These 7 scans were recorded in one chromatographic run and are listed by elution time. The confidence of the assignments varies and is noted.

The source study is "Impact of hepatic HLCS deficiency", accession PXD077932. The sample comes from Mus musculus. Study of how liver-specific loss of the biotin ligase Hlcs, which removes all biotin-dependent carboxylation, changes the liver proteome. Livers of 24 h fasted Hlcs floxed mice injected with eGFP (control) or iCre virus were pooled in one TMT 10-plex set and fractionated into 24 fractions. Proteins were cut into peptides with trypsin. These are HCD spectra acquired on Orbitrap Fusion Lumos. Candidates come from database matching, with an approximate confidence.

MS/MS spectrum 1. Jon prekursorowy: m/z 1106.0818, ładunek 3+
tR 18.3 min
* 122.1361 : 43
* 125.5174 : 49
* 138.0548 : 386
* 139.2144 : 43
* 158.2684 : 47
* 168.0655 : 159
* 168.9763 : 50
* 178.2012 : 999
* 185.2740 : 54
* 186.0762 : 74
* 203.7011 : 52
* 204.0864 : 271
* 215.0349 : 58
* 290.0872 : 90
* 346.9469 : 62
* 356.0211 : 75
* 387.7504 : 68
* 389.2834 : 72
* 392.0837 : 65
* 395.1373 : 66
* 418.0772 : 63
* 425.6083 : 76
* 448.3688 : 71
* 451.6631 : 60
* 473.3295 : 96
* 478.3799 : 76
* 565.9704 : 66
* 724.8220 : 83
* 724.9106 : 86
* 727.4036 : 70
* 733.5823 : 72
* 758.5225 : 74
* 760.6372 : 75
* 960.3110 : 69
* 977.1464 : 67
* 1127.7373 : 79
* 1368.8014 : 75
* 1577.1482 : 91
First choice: unassigned

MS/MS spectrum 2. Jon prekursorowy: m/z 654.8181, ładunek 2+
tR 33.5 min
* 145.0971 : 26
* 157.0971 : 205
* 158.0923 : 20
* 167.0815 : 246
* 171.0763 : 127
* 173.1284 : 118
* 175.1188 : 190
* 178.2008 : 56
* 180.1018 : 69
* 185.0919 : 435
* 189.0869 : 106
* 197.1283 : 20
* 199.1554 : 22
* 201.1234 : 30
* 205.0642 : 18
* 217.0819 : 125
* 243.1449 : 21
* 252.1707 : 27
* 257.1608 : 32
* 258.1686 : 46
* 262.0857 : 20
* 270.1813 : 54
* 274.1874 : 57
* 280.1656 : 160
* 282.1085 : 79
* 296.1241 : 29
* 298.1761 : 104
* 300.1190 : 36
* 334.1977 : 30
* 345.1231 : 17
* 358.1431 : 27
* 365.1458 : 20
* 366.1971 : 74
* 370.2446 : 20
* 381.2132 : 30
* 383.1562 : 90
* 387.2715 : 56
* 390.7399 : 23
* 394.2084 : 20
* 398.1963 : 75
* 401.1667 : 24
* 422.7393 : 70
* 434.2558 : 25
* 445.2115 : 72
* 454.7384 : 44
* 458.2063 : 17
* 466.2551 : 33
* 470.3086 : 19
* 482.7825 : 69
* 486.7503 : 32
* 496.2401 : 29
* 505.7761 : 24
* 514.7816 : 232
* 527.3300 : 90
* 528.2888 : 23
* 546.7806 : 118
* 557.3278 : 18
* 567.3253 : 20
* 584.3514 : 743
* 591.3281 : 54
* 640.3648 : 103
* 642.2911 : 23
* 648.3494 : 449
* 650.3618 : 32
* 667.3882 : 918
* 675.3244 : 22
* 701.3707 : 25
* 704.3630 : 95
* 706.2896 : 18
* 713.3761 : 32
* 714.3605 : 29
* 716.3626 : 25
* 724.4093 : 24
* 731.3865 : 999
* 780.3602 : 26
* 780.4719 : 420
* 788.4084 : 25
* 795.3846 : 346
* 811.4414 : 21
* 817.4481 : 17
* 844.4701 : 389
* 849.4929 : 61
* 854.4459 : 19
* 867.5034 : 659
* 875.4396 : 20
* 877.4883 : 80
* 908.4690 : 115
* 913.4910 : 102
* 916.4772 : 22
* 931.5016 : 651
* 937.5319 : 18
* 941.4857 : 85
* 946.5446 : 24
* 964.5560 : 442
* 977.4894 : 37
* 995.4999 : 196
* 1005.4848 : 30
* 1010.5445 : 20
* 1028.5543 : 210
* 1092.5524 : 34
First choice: unidentified

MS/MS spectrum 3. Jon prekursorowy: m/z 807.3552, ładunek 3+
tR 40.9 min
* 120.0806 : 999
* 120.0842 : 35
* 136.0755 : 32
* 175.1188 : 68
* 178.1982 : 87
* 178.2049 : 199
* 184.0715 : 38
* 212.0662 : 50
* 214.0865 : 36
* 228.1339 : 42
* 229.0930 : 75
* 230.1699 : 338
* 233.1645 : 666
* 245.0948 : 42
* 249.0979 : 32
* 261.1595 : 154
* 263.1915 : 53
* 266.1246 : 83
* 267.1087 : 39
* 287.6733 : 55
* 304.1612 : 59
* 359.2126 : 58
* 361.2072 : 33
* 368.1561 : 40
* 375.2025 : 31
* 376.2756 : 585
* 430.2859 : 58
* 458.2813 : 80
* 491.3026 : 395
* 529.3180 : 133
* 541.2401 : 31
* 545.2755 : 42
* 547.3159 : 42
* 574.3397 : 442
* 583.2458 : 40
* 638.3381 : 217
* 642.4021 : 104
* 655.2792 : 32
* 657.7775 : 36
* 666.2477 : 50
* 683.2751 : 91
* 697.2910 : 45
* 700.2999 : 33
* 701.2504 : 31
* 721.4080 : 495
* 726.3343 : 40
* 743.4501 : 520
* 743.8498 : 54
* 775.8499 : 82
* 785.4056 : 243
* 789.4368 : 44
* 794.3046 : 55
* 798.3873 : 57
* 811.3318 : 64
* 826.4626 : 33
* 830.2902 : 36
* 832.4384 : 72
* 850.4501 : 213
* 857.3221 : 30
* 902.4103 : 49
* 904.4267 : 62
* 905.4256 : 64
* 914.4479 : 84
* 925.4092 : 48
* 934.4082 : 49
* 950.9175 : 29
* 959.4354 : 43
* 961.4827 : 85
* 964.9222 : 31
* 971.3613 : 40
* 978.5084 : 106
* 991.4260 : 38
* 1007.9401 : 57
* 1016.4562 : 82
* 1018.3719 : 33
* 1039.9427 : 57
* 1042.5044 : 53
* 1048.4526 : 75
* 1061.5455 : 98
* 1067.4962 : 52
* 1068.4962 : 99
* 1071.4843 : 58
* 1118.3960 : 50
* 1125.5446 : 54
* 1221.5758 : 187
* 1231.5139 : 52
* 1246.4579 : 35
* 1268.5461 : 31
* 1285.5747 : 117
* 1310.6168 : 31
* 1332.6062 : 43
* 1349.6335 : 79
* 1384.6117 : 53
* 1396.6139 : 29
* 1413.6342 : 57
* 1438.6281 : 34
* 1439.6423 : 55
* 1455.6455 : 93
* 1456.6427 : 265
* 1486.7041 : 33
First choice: unknown

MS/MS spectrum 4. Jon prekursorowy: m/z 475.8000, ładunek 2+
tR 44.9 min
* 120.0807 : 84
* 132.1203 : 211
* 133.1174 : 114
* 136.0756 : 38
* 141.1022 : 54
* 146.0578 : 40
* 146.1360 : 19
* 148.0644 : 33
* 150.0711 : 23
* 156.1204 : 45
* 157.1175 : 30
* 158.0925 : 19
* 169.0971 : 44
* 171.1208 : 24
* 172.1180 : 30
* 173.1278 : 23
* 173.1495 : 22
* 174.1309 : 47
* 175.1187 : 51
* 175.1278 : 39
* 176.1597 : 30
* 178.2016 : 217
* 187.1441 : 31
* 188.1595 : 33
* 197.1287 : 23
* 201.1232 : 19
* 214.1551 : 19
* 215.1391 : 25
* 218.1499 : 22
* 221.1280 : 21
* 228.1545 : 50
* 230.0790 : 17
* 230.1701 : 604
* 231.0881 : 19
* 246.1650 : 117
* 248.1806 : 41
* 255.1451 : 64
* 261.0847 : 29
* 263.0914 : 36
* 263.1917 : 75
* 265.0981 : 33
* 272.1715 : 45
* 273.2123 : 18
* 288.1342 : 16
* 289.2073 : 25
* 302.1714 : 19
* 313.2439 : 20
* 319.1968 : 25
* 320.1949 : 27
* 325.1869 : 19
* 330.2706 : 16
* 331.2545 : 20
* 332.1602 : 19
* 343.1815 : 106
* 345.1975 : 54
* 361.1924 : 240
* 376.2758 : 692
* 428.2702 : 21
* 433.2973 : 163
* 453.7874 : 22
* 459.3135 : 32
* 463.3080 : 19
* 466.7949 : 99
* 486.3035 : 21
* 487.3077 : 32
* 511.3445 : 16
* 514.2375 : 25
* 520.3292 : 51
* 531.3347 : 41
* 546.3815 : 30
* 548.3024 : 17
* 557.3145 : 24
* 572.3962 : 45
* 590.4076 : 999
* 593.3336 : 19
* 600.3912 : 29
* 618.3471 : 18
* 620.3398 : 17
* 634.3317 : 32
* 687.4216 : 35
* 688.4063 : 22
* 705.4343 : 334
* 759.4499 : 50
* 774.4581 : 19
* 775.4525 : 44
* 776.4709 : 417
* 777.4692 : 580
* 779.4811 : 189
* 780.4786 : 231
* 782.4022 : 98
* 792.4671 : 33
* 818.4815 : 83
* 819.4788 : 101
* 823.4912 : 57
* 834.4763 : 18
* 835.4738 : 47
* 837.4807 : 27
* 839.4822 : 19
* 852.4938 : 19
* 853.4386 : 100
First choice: no peptide assigned

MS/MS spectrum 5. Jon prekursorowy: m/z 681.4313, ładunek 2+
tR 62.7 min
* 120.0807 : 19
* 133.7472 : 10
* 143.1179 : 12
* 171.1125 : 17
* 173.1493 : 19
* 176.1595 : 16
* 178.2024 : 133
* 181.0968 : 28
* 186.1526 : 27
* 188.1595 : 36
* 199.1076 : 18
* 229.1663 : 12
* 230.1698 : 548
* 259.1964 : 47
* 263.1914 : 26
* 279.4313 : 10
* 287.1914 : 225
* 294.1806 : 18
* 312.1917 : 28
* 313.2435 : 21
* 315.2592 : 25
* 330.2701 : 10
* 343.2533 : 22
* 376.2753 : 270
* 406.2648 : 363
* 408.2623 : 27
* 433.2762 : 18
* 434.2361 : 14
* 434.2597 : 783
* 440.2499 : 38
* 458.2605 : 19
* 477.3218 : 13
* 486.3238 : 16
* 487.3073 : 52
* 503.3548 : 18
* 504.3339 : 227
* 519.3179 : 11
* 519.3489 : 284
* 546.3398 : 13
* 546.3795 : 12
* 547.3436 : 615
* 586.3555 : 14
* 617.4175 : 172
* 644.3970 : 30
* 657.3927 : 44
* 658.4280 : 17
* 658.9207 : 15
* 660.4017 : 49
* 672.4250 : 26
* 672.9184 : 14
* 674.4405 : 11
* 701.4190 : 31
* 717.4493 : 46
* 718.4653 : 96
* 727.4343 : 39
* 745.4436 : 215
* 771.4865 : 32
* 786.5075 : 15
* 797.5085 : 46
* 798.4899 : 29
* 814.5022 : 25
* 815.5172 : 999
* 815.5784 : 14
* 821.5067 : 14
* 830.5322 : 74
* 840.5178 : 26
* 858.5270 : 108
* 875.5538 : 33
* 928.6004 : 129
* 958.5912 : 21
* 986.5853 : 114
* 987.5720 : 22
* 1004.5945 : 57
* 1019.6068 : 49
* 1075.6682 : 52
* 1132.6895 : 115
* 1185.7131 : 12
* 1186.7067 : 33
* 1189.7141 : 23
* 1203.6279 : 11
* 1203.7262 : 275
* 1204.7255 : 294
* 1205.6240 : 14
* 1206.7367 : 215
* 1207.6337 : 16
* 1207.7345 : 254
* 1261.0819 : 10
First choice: [TMT6plex]-GFLPTLQK[TMT6plex]
Reliability: 0.99
Chemical formula: C59[13C]8H110N12[15N]2O15
Theoretical neutral mass: 1360.8484 Da
Explained intensity: 73%
From protein: Peroxisomal acyl-coenzyme A oxidase 2 (Acox2, Q9QXD1)
Annotation:
- 376.2753: y1 +K[TMT6plex]
- 504.3339: y2 +Q
- 617.4175: y3 +L
- 718.4653: y4 +T
- 815.5172: y5 +P
- 408.2623: y5²⁺
- 928.6004: y6 +L
- 1075.6682: y7 +F
- 287.1914: b1 +[TMT6plex]-G
- 434.2597: b2 +F
- 547.3436: b3 +L
- 644.3970: b4 +P
- 745.4436: b5 +T
- 858.5270: b6 +L
- 986.5853: b7 +Q
- 486.3238: y2-H2O
- 487.3073: y2-NH3
- 797.5085: y5-H2O
- 798.4899: y5-NH3
- 727.4343: b5-H2O
- 840.5178: b6-H2O
- 259.1964: a1
- 406.2648: a2
- 519.3489: a3
- 717.4493: a5
- 830.5322: a6
- 958.5912: a7
- 672.4250: precursor-H2O²⁺
- 672.9184: precursor-NH3²⁺
- 171.1125: int. PT-CO
- 181.0968: int. PT-H2O
- 199.1076: int. PT
- 294.1806: int. LPT-H2O
- 312.1917: int. LPT
- 440.2499: int. PTLQ
- 120.0807: Imm-F
- 230.1698: whole tag

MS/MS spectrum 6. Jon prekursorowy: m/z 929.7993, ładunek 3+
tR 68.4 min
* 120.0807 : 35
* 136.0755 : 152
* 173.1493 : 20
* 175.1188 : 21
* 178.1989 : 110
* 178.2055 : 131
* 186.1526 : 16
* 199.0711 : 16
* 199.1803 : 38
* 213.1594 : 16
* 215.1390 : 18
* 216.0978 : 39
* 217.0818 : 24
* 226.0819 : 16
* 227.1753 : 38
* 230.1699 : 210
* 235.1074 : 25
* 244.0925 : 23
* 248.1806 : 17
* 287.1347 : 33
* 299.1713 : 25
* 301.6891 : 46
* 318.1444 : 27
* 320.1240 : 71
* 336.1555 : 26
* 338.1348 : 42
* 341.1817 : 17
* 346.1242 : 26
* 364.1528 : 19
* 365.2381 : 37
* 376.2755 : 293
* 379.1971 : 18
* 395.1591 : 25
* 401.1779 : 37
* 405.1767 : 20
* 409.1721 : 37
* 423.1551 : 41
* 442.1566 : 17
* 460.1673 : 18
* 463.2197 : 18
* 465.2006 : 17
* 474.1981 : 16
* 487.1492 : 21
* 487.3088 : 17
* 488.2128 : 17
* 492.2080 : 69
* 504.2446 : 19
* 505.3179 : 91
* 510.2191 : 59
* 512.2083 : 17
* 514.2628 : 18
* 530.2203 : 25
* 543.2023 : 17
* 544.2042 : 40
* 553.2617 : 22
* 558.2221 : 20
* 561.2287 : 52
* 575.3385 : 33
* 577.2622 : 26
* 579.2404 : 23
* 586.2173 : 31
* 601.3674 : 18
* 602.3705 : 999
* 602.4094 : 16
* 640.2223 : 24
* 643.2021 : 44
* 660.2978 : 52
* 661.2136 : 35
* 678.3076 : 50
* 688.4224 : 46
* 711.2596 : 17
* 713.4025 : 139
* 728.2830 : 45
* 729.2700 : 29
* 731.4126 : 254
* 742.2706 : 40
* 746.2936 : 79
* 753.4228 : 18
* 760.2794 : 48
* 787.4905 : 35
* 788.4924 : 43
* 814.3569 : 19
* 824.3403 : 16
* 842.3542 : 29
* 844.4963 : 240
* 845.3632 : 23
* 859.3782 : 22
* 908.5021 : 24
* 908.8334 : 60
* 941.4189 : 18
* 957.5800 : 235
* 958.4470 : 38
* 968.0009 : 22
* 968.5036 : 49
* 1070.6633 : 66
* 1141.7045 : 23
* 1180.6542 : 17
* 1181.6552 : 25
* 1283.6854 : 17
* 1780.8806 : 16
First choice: none found

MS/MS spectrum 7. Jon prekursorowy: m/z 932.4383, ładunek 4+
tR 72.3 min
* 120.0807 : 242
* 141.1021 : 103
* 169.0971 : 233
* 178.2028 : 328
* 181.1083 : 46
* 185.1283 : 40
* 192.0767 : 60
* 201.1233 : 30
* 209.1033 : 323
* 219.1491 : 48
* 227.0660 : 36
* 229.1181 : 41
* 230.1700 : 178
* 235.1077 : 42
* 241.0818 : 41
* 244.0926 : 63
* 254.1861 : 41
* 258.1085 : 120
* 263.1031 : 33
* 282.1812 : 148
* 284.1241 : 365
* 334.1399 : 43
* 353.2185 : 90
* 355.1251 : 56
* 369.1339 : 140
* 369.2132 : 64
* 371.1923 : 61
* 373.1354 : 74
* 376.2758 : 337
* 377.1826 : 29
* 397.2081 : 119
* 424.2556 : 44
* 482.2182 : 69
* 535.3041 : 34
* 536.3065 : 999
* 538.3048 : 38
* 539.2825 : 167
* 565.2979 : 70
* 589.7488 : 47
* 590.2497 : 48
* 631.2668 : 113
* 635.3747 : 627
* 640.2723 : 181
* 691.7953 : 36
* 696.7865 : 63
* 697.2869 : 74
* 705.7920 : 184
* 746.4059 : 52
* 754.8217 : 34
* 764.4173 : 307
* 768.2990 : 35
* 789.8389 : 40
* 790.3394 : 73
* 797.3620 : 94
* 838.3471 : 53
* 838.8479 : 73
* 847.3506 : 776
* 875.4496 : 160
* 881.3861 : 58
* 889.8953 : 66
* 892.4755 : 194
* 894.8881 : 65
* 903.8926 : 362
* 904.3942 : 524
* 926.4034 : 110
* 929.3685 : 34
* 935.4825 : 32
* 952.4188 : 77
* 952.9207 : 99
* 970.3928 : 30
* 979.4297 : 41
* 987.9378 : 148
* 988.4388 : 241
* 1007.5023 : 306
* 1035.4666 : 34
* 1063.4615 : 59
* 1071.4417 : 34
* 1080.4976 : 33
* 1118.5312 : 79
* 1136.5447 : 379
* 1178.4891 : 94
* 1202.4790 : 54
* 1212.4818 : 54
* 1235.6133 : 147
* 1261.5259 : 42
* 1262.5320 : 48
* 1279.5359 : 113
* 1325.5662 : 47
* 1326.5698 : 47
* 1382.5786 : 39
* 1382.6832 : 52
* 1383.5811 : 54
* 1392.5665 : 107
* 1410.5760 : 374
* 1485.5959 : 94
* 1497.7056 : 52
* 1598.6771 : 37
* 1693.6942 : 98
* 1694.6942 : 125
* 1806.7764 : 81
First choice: no reliable match